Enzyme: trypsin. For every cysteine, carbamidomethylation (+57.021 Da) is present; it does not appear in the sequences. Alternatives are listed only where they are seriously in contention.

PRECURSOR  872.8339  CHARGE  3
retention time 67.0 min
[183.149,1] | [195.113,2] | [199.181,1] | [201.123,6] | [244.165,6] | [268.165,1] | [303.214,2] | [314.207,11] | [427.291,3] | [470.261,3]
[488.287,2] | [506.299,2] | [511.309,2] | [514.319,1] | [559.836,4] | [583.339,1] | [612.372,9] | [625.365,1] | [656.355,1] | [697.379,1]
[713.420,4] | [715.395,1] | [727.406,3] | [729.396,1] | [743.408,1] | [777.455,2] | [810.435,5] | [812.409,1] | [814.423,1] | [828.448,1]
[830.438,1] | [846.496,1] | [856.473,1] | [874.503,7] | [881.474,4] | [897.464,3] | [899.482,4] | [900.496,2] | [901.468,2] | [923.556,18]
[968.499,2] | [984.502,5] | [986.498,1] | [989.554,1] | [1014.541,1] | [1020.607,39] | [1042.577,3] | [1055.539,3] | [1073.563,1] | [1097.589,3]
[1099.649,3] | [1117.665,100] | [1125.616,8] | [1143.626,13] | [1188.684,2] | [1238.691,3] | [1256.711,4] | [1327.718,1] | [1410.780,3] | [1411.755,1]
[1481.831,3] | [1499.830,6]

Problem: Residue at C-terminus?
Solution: K, lysine.

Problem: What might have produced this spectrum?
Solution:
1) SLIISSPSKETLATAPPPITPGTLPK | 0.99

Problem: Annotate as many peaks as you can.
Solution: 195.113: internal PP | 201.123: b2 | 244.165: y2 | 314.207: b3 | 427.291: b4 | 506.299: internal PPPIT | 514.319: b5 | 583.339: b6-H2O | 612.372: y6 | 713.420: y7 | 923.556: y9 | 1020.607: y10 | 1042.577: b10 | 1099.649: y11-H2O | 1117.665: y11 | 1125.616: b11-H2O | 1143.626: b11 | 1238.691: b12-H2O | 1256.711: b12 | 1410.780: b14-H2O | 1411.755: b14-NH3 | 1481.831: b15-H2O | 1499.830: b15